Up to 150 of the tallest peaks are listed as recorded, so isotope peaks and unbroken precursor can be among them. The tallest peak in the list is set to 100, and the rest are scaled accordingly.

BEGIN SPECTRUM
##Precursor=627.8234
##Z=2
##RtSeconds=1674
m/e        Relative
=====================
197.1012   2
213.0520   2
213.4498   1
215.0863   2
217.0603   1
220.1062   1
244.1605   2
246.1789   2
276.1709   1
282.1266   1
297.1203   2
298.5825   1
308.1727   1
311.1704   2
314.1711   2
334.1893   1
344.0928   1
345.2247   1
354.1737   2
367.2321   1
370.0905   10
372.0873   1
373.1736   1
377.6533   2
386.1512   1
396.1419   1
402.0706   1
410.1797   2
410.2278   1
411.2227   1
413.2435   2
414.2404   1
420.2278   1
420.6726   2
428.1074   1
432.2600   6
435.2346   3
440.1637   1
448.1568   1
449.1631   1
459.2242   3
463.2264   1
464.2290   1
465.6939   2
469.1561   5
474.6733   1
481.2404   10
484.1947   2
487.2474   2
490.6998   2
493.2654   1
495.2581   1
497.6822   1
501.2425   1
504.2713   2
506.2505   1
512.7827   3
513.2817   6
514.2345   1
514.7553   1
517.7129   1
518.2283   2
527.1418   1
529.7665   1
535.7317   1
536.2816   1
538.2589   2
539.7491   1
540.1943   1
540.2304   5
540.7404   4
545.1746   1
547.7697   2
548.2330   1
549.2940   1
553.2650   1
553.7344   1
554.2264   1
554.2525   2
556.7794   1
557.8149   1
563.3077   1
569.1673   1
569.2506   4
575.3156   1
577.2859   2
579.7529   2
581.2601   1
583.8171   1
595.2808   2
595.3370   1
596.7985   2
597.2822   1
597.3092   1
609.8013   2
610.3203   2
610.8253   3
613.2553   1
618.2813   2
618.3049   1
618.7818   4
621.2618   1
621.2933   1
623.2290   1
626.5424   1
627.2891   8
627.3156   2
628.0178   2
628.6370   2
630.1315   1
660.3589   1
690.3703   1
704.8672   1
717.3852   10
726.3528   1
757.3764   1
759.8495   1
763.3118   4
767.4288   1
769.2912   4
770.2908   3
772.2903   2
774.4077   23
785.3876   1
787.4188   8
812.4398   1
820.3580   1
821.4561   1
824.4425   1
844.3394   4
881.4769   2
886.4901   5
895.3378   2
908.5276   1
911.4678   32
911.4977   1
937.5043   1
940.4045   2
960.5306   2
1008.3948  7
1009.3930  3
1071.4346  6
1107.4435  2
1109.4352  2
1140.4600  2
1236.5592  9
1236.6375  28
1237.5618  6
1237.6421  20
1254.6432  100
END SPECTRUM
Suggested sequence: ETIHGGLDSIGR [0.99]
Chemical formula: C52H87N17O19 | Error: -3.3 ppm | Matched intensity: 39% | Cleavages seen: 8 of 11 | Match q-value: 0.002 | Species: Caulobacter vibrioides | Cleavage: one end was not made by the enzyme | Order not shown by the fragments: L7-D8, I10-R12
Ions assigned: {"308.1727": "int. IHG", "345.2247": "y3+", "373.1736": "int. GLDS", "414.2404": "y4-H2O+", "432.2600": "y4+", "463.2264": "b4-H2O+", "481.2404": "b4+", "504.2713": "y10-NH3++", "512.7827": "y10++", "538.2589": "b5+", "563.3077": "y11++", "595.2808": "b6+", "660.3589": "y6+", "717.3852": "y7+", "757.3764": "y8-NH3+", "774.4077": "y8+", "911.4678": "y9+", "1254.6432": "parent+"}

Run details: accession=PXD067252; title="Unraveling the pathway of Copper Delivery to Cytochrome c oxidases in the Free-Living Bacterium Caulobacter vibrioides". The origin of the sample is Caulobacter vibrioides NA1000. Digestion was done with trypsin. Spectra from timsTOF Pro.